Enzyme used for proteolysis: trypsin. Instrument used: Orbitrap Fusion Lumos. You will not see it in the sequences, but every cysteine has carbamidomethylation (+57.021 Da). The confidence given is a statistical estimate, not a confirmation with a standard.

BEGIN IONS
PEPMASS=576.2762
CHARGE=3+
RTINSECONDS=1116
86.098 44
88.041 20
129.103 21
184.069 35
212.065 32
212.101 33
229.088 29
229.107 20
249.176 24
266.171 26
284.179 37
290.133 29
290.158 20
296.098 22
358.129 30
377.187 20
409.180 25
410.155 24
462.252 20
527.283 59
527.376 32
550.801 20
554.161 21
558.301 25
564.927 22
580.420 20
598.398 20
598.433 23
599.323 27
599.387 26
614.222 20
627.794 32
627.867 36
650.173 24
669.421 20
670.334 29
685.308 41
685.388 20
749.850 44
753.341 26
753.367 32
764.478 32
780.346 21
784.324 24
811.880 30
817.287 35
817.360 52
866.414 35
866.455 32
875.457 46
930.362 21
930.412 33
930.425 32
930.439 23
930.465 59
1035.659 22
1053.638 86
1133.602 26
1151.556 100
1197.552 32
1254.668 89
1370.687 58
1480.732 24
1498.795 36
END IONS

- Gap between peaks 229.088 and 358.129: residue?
  With a residue mass of 129.043, glutamate (E) matches the gap of 129.041.

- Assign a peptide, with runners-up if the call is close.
    NNEDGPGLIM[Oxidation]EEQHK (prob. 0.99)

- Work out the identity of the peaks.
  86.098 L/I immonium | 88.041 D immonium | 129.103 y1-H2O | 212.065 b2-NH3 | 212.101 int(GPG) | 229.088 b2 | 284.179 y2 | 358.129 b3 | 377.187 y6-CH4SO 2+ | 409.180 y6 2+ | 599.323 y10 2+ | 627.794 y11 2+ | 670.334 y5 | 685.308 y12 2+ | 749.850 y13 2+ | 780.346 b8-NH3 | 817.360 y6 | 930.439 y7 | 1133.602 y10-CH4SO | 1197.552 y10 | 1480.732 y13-H2O

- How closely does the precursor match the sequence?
  The error is +25.4 ppm, given a calculated m/z of 576.2615.

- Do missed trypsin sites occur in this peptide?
  Count: 0.

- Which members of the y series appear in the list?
  y2, y5, y6, y7, y10, y11, y12 and y13.

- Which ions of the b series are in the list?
  b2 and b3.